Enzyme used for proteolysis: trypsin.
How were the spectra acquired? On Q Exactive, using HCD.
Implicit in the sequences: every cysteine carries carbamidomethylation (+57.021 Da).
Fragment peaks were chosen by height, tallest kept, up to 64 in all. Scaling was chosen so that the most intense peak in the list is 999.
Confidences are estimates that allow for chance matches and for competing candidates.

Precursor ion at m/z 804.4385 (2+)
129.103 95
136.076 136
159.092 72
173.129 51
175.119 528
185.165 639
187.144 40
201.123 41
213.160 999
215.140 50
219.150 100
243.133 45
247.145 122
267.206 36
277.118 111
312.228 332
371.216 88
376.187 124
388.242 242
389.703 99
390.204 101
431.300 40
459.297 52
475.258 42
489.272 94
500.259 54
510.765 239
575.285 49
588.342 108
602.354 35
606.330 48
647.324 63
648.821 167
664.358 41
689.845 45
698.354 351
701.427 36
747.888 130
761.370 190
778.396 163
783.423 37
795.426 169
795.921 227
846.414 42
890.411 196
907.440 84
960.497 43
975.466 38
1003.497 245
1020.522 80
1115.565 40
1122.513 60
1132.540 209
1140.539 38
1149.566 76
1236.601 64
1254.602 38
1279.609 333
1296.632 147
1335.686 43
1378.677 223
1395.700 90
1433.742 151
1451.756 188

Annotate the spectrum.
  175.119 y1 +R
  388.242 y3 +GR
  664.358 y5 +FQ(+0.98)
  778.396 y6 +N
  389.703 y6^2+
  907.440 y7 +E
  1020.522 y8 +L
  510.765 y8^2+
  1149.566 y9 +E
  575.285 y9^2+
  1296.632 y10 +F
  648.821 y10^2+
  1395.700 y11 +V
  698.354 y11^2+
  747.888 y12^2+ +V
  213.160 b2 +LV
  312.228 b3 +V
  459.297 b4 +F
  588.342 b5 +E
  701.427 b6 +L
  1433.742 b12
  371.216 y3-17
  500.259 y4-17
  647.324 y5-17
  761.370 y6-17
  890.411 y7-17
  1003.497 y8-17
  1132.540 y9-17
  1279.609 y10-17
  1378.677 y11-17
  689.845 y11-17^2+
  185.165 a2
  431.300 a4
  795.426 p-18^2+
  795.921 p-17^2+
  215.140 internal EL-28
  219.150 internal VF-28
  243.133 internal EL
  247.145 internal VF
  277.118 internal FE
  376.187 internal VFE
  390.204 internal FEL
  475.258 internal VVFE
  489.272 internal VFEL

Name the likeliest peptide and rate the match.
LVVFELENFQ(+0.98)GRR
Confidence: 99%
Other contenders: none in contention

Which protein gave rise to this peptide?
Beta-crystallin B1 (CRYBB1, P53674), residues 61 to 73.